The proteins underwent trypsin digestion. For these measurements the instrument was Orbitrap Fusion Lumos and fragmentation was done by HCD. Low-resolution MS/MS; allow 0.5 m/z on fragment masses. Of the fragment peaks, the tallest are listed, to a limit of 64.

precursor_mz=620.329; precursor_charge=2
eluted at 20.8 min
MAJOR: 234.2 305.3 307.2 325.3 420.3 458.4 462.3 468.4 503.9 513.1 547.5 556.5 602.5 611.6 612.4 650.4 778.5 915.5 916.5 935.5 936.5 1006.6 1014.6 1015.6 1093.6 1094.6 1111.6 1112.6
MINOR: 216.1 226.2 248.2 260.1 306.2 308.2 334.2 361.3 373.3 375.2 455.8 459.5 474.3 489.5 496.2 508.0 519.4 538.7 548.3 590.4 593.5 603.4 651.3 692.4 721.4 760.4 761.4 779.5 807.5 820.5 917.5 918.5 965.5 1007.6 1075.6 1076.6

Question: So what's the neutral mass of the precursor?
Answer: 1238.643 Da; that is (m/z − 1.00728) times 2.

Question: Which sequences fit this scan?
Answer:
1. KPVHQMVDASK 0.99

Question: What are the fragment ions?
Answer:
b(2) 226.2
y(2) 234.2
y(5) 2+ 260.1
y(3) 305.3
b(3)-H2O 307.2
b(3) 325.3
b(6) 2+ 361.3
y(4) 420.3
y(8) 2+ 458.4
b(4) 462.3
b(8) 2+ 468.4
b(9) 2+ 503.9
y(9) 2+ 508.0
y(5) 519.4
b(10) 2+ or y(10)-H2O 2+ 547.5
y(10) 2+ 556.5
b(5) 590.4
p-H2O 2+ 611.6
y(6) 650.4
y(6) M+1 651.3
b(6) 721.4
y(7)-H2O 760.4
y(7)-NH3 761.4
y(7) 778.5
y(7) M+1 779.5
b(7) 820.5
y(8) 915.5
y(8) M+1 916.5
b(8) 935.5
b(8) M+1 936.5
b(9) 1006.6
b(9) M+1 1007.6
y(9) 1014.6
y(9) M+1 1015.6
b(10)-H2O 1075.6
b(10) 1093.6
y(10) 1111.6
y(10) M+1 1112.6

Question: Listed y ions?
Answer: y2, y3, y4, y5, y6, y7, y8, y9 and y10.

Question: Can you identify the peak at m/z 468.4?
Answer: The peak at m/z 468.4 is assigned to b(8) 2+, which represents the first 8 residues (KPVHQMVD), charge 2+.

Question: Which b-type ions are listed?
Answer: b2, b3, b4, b5, b6, b7, b8, b9 and b10.